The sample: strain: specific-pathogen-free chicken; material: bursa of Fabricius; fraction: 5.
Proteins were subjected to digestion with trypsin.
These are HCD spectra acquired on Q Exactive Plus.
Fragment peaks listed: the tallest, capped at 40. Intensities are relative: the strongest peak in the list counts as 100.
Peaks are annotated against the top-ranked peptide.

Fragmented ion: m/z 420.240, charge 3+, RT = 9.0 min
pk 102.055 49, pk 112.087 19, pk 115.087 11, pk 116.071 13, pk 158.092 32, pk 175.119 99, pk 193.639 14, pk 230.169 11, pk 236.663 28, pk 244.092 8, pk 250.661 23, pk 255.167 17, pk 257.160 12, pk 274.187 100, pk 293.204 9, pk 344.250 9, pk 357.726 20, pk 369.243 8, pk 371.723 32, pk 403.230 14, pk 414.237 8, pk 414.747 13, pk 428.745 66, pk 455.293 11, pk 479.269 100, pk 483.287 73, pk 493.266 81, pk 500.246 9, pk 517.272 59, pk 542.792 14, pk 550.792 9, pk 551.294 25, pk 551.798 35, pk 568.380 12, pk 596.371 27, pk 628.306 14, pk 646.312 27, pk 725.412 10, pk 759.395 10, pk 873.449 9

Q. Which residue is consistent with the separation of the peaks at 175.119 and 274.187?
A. The gap amounts to 99.068; the matching residue is valine (V) at residue mass 99.068.

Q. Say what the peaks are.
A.
175.12,y1 +R
274.19,y2 +V
403.23,y3 +E
517.27,y4 +N
646.31,y5 +E
759.40,y6 +L
873.45,y7 +N
193.64,b1++ +(+229.16)-R
250.66,b2++ +N
371.72,b4++ +LE
428.75,b5++ +N
493.27,b6++ +E
158.09,y1-NH3
257.16,y2-NH3
500.25,y4-NH3
628.31,y5-H2O
483.29,b2-NH3
596.37,b3-NH3
725.41,b4-NH3
414.24,prec-H2O+++
244.09,int EN
102.06,immonium E
112.09,immonium R-NH3
230.17,cleaved tag

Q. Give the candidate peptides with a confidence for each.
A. (+229.16)-RNLENEVR [0.99]

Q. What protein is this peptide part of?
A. Lamin-A (LMNA, P13648), residues 155 to 162.

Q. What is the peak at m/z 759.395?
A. For m/z 759.395, the assignment is y6: the last 6 residues (LENEVR), charge 1+.